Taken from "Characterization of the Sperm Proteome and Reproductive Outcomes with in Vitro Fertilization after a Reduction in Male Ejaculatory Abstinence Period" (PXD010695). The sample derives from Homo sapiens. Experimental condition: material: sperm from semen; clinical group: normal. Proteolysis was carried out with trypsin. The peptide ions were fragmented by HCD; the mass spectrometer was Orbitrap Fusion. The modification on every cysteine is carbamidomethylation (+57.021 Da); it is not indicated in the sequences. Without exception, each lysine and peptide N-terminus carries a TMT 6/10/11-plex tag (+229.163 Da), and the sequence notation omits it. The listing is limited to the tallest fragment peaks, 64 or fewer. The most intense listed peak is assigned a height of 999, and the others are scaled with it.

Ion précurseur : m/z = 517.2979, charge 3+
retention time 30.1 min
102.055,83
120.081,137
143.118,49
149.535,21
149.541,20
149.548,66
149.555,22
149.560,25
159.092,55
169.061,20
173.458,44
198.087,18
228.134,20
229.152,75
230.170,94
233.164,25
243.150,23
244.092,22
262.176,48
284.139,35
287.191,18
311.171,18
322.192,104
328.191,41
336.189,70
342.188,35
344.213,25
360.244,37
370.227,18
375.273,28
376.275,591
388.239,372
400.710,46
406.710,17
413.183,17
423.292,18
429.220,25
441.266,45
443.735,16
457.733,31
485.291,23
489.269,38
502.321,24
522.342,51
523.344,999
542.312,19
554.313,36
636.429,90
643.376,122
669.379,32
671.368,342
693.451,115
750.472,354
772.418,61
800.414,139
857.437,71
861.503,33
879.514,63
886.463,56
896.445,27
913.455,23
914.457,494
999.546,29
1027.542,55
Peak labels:
376.275 y1+ +K
523.344 y2+ +F
262.176 y2++
636.429 y3+ +L
693.451 y4+ +G
750.472 y5+ +G
879.514 y6+ +E
287.191 b1+ +G
388.239 b2+ +T
485.291 b3+ +P
671.368 b4+ +W
800.414 b5+ +E
857.437 b6+ +G
914.457 b7+ +G
1027.542 b8+ +L
861.503 y6-H2O+
370.227 b2-H2O+
896.445 b7-H2O+
360.244 a2+
643.376 a4+
772.418 a5+
886.463 a7+
999.546 a8+
228.134 GGL internal
244.092 EGG internal
284.139 PW internal
413.183 PWE internal
102.055 imm E
120.081 imm F
159.092 imm W
230.170 intact tag
Interpretation: GTPWEGGLFK (very strong, 99%)
Molecular formula: C68[13C]8H114N14[15N]2O18
Calculated monoisotopic mass: 1548.8706 Da
Precursor mass error: +0.8 ppm
Matched intensity: 80%
Bonds covered: 9 of 9
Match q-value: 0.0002